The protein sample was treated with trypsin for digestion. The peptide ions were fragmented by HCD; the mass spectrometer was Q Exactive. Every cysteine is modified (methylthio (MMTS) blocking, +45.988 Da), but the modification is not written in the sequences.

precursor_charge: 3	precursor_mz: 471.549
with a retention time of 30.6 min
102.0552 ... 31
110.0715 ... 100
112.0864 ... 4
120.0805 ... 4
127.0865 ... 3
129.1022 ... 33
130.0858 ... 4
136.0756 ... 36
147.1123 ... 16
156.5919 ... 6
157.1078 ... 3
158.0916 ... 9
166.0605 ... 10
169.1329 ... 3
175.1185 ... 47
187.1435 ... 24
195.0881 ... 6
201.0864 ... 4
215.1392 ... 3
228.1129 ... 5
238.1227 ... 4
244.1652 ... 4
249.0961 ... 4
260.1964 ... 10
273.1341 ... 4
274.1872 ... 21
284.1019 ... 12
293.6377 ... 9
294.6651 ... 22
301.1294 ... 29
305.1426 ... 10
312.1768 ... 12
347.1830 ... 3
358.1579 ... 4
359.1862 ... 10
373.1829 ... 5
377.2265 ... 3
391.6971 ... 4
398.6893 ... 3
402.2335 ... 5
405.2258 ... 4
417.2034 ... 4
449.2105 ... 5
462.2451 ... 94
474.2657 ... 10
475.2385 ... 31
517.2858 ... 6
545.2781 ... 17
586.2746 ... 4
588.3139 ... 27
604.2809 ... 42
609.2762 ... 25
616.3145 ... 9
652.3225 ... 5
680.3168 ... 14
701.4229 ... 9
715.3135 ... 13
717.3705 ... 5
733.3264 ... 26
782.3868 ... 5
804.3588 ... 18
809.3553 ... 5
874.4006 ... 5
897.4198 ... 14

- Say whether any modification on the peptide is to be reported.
  Reportable modification: yes; oxidation on M5.

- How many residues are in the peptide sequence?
  11 residues.

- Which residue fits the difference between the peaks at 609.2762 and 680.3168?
  Peak-to-peak difference 71.0406; matches alanine (A), residue mass 71.0371.

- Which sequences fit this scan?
  RTFGM[+15.9949]AEEYHR (prob. 99%)

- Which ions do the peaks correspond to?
  175.1185: y1 +R | 312.1768: y2 +H | 156.5919: y2++ | 475.2385: y3 +Y | 238.1227: y3++ | 604.2809: y4 +E | 733.3264: y5 +E | 804.3588: y6 +A | 405.2258: b3 +RTF | 462.2451: b4 +G | 609.2762: b5 +M[+15.9949] | 305.1426: b5++ | 680.3168: b6 +A | 809.3553: b7 +E | 157.1078: y1-H2O | 158.0916: y1-NH3 | 586.2746: y4-H2O | 293.6377: y4-H2O++ | 715.3135: y5-H2O | 358.1579: y5-H2O++ | 545.2781: b5-CH4SO | 616.3145: b6-CH4SO | 874.4006: b8-CH4SO | 377.2265: a3 | 652.3225: a6 | 201.0864: internal AE | 273.1341: internal YH-CO | 301.1294: internal YH | 102.0552: Imm-E | 110.0715: Imm-H | 112.0864: Imm-R-NH3 | 120.0805: Imm-F | 136.0756: Imm-Y